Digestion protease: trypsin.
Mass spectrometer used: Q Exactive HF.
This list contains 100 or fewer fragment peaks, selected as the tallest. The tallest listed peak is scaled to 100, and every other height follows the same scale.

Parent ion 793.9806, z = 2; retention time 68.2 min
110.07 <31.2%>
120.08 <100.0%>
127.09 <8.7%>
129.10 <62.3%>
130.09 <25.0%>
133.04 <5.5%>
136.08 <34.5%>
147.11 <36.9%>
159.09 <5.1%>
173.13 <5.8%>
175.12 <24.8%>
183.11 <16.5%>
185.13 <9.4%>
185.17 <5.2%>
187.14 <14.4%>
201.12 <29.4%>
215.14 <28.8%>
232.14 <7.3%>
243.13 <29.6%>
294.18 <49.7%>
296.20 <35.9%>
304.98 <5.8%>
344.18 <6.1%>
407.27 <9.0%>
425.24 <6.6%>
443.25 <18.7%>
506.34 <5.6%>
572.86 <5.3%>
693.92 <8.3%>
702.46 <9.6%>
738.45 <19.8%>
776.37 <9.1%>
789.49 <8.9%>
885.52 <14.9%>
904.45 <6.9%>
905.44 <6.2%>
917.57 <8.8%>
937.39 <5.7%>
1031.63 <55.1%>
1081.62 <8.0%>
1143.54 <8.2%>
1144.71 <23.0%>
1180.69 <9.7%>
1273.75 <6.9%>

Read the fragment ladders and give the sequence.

Neutral precursor mass: 1585.947 Da, from m/z 793.9806 at charge 2+.

With water plus a proton (19.018) as the starting point, the y ladder from the C-terminus reads:
y1 147.11: +128.09 = K
y2 294.18: +147.07 = F
y3 407.27: +113.09 = L/I
y4 506.34: +99.07 = V
y6 702.46: +196.12 = tentatively P + V, order unknown
y7 789.49: +87.03 = S
y8 917.57: +128.08 = K
y ion 1031.63: +114.06 = a gap consistent with N, or G + G
y ion 1144.71: +113.08 = L/I
y ion 1273.75: +129.04 = E
Beyond the last y ion, up to the whole peptide (MH+): 313.20 = a gap that this step does not resolve

b ladder (N-terminus first), start = proton (1.007):
b2 201.12: +200.11 = tentatively L/I + S, or T + V, order unknown
b4 443.25: +242.13 = tentatively E + L/I, or K + N, order unknown
b ion 885.52: +442.27 = a gap that this step does not resolve

The complement of y 1273.75 lies 113.09 from b 201.12: L/I

That gives [200.11 Da]LEL[114.06 Da]KS[196.12 Da]VLFK; these steps do not settle the rest. Each L may be isoleucine.

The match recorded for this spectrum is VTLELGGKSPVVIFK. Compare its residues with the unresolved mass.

The gap of 200.11 is VT, calculated 200.116.
The gap of 114.06 is GG, calculated 114.043.
The gap of 196.12 is PV, calculated 196.121.
Its calculated mass is 1585.944 Da, and the precursor gives 1585.947.

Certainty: 99%
Interpreted peaks:
120.08: imm(F)
129.10: y1-H2O
1031.63: y10
294.18: y2
147.11: y1
296.20: b3-H2O
243.13: internal-LE
201.12: b2
215.14: internal-TL
130.09: y1-NH3
1144.71: y11
443.25: b4
183.11: b2-H2O
885.52: b9
187.14: internal-TL-CO
1180.69: b12
702.46: y6
407.27: y3
789.49: y7
917.57: y8
693.92: y13²⁺
1081.62: b11
1273.75: y12
425.24: b4-H2O
344.18: internal-TLE
173.13: a2
506.34: y4
572.86: y11²⁺